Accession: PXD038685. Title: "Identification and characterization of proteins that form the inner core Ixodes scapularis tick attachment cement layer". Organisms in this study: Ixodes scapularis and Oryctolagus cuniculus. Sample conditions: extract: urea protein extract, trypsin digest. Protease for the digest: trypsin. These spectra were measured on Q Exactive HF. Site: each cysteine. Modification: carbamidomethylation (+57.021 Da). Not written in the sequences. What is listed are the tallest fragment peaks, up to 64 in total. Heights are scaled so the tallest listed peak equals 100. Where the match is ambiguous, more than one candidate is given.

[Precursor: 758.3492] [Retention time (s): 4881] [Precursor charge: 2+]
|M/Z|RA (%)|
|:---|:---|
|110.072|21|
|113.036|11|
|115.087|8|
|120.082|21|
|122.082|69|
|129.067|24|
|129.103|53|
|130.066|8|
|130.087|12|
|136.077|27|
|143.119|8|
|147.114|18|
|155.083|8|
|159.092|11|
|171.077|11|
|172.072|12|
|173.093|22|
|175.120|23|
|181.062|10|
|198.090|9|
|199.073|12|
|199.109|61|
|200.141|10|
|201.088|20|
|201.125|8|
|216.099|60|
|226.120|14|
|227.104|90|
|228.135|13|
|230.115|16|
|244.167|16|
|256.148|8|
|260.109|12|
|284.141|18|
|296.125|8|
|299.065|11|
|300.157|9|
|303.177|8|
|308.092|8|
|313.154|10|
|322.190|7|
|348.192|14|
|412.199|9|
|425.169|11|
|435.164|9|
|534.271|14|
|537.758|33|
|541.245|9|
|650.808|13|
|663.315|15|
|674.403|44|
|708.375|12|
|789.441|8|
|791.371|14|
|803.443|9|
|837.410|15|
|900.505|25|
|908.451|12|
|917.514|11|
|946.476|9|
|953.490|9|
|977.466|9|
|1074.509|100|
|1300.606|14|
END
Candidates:
* TNPEPWQEWSNK: confident
Modifications: none | Elemental formula: C68H94N18O22 | Calculated mass: 1514.6790 Da | Bond coverage: 8 of 11 | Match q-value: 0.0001 | Neutral mass: 1514.684 Da | Residues whose order the peaks leave open: T1-N2, P5-W6, S10-N11
Peaks accounted for: 147.114 (y1) | 348.192 (y3) | 534.271 (y4) | 663.315 (y5) | 791.371 (y6) | 1074.509 (y8) | 537.758 (y8 2+) | 1300.606 (y10) | 650.808 (y10 2+) | 216.099 (b2) | 313.154 (b3) | 129.103 (y1-H2O) | 130.087 (y1-NH3) | 198.090 (b2-H2O) | 199.073 (b2-NH3) | 296.125 (b3-NH3) | 425.169 (b4-NH3) | 412.199 (internal PWQ) | 541.245 (internal EPWQ) | 159.092 (imm W)